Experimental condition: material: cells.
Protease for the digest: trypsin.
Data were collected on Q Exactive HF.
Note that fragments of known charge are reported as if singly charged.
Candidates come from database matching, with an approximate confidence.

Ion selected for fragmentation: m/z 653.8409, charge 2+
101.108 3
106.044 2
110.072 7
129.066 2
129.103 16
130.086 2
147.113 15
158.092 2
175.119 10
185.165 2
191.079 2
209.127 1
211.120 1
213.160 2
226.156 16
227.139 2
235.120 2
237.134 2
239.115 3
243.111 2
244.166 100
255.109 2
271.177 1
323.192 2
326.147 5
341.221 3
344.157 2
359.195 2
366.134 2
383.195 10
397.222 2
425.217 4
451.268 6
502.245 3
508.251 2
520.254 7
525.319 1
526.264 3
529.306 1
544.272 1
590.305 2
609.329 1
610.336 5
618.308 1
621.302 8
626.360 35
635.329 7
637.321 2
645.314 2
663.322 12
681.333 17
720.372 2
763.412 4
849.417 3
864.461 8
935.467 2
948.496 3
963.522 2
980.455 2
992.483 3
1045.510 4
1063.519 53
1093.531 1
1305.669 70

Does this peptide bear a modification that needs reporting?
The answer is no.

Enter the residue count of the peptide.
Length: 14 residues.

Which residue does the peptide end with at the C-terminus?
Lysine, symbol K.

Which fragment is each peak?
147.113 = y1, 244.166 = y2, 359.195 = y3, 529.306 = y5, 626.360 = y6, 763.412 = y7, 864.461 = y8, 963.522 = y9, 129.066 = b2, 243.111 = b4, 344.157 = b5, 544.272 = b7, 681.333 = b8, 849.417 = b10, 425.217 = b10++, 948.496 = b11, 1063.519 = b12, 129.103 = y1-H2O, 130.086 = y1-NH3, 226.156 = y2-H2O, 227.139 = y2-NH3, 609.329 = y6-NH3, 326.147 = b5-H2O, 526.264 = b7-H2O, 663.322 = b8-H2O, 1045.510 = b12-H2O, 158.092 = a3, 211.120 = internal-TH-CO, 235.120 = internal-HP, 239.115 = internal-TH, 383.195 = internal-PAVD, 101.108 = K immonium, 110.072 = H immonium

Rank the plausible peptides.
- AGGGTVTHPAVDPK - 99%